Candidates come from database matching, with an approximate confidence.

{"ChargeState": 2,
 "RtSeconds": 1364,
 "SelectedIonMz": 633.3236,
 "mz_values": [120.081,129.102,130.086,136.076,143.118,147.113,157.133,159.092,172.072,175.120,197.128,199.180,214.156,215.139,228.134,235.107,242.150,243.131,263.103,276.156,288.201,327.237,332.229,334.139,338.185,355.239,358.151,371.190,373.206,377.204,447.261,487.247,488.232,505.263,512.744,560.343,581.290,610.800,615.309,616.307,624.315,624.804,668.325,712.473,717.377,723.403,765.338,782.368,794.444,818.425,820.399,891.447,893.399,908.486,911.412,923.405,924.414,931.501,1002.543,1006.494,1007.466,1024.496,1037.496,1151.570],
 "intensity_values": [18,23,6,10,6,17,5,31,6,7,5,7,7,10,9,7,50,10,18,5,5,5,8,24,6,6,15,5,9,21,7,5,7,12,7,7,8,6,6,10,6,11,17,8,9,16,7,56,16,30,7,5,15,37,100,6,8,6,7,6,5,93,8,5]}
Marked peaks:
m/z 147.11: y1 +K
m/z 332.23: y3 +GK
m/z 447.26: y4 +D
m/z 560.34: y5 +I
m/z 723.40: y6 +Y
m/z 794.44: y7 +A
m/z 908.49: y8 +N
m/z 172.07: b2 +NG
m/z 358.15: b3 +W
m/z 129.10: y1-H2O
m/z 130.09: y1-NH3
m/z 891.45: y8-NH3
m/z 624.32: precursor-H2O++
m/z 624.80: precursor-NH3++
m/z 136.08: immonium Y
m/z 159.09: immonium W
Proposed sequence: NGWNAYIDGKK 0.90
PTMs: none
Theoretical neutral mass: 1264.6200 Da
Precursor error: +10.0 ppm
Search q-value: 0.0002
Protein match: Bacterial membrane protein YfhO (Celly_2726, F0RAI0)
Position in protein: 735-745
Species: Cellulophaga lytica
Observed mass: 1264.633 Da
Residues the ladder does not order: N1-G2, G9-K10

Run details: Organisms in this study: Cellulophaga lytica and Pseudosulfitobacter pseudonitzschiae. Conditions of this sample: material: cells from agar colonies; medium: RMAR agar (1.2% agar). Protein cleavage by trypsin. Instrument = Orbitrap Exploris 480; fragmentation = HCD.